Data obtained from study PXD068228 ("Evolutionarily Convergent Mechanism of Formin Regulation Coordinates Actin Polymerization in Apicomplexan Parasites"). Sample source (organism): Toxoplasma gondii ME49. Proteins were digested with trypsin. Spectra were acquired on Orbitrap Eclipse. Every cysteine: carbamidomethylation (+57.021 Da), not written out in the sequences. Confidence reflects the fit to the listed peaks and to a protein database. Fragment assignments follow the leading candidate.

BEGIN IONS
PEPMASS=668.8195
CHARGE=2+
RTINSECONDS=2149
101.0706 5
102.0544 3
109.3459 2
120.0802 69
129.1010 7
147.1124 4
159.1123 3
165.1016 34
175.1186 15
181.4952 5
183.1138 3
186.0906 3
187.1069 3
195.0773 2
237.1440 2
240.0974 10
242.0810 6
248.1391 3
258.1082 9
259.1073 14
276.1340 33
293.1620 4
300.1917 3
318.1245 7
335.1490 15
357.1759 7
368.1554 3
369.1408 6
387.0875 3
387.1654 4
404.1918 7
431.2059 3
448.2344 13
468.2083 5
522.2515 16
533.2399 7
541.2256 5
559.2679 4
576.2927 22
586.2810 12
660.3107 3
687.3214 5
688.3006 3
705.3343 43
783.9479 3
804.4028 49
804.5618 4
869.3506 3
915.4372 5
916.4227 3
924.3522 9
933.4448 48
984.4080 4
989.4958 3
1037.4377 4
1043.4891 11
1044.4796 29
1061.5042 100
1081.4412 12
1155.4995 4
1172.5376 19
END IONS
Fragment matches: y1 +R = 175.1186, y2 +C = 335.1490, y3 +I = 448.2344, y4 +Q = 576.2927, y5 +E = 705.3343, y6 +V = 804.4028, y7 +E = 933.4448, y8 +Q = 1061.5042, b2 +FQ = 276.1340, b3 +Q = 404.1918, b4 +E = 533.2399, y2-NH3 = 318.1245, y3-NH3 = 431.2059, y4-NH3 = 559.2679, y5-H2O = 687.3214, y7-H2O = 915.4372, y7-NH3 = 916.4227, y8-H2O = 1043.4891, y8-NH3 = 1044.4796, y8-H2O++ = 522.2515, y9-NH3 = 1172.5376, y9-H2O++ = 586.2810, b2-NH3 = 259.1073, b3-NH3 = 387.1654, a2 = 248.1391, precursor-NH3++ = 660.3107, QE-H2O internal = 240.0974, QE internal = 258.1082, QEV internal = 357.1759, Imm-Q = 101.0706, Imm-E = 102.0544, Imm-F = 120.0802
Best match: FQQEVEQICR - near certain
Mods: only the fixed ones | Elemental formula: C56H89N17O19S | Theoretical neutral mass: 1335.6241 Da | Precursor mass error: +0.2 ppm | Explained intensity: 79% | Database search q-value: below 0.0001 | Protein: Myosin G (TGME49_314780, A0A125YV37) | Measured neutral mass: 1335.624 Da | Stretches of unproven order: F1-Q2